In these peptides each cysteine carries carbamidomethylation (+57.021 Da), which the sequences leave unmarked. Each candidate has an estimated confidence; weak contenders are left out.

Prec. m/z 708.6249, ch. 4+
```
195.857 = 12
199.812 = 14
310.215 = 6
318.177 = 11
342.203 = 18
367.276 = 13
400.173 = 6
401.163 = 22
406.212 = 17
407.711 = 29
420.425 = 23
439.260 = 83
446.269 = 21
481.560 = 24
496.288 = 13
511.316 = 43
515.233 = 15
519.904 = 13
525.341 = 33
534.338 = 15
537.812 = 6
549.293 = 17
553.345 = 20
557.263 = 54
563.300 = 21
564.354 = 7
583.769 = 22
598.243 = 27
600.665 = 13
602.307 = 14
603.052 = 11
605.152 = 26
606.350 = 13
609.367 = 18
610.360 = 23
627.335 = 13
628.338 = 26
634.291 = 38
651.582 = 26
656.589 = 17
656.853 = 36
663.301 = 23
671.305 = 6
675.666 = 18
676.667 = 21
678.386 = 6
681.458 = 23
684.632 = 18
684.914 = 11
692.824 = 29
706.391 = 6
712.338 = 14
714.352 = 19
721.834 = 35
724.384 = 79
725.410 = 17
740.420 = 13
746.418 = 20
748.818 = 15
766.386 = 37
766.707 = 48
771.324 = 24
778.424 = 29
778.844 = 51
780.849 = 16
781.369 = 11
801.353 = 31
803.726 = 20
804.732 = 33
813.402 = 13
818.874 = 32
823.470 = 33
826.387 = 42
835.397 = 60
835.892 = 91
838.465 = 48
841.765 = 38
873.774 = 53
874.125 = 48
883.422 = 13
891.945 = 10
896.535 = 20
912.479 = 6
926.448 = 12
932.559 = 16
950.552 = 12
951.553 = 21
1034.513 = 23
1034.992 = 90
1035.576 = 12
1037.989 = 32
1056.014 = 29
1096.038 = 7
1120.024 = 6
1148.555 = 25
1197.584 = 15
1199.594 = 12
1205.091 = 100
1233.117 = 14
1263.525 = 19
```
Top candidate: LVPLLDIGDIIIDGGNSEYRDTMRR, probability 0.90
Mods: none | Calculated monoisotopic mass: 2830.4647 Da | Precursor error: +2.0 ppm | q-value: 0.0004 | Precursor neutral mass: 2830.470 Da
Assigned peaks: 310.215: b3, 342.203: LLD internal, 557.263: y14³⁺, 563.300: y4, 692.824: y11²⁺, 712.338: y12-H2O²⁺, 778.844: y13²⁺, 803.726: y21³⁺, 826.387: y14-H2O²⁺, 835.397: y14²⁺, 835.892: y14²⁺ M+1, 873.774: y23³⁺, 883.422: y15-NH3²⁺, 891.945: y15²⁺, 1034.513: y18²⁺, 1148.555: y20²⁺, 1205.091: y21²⁺

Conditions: Material from Ovis aries was analysed. Digestion was done with trypsin. For these measurements the instrument was timsTOF Pro.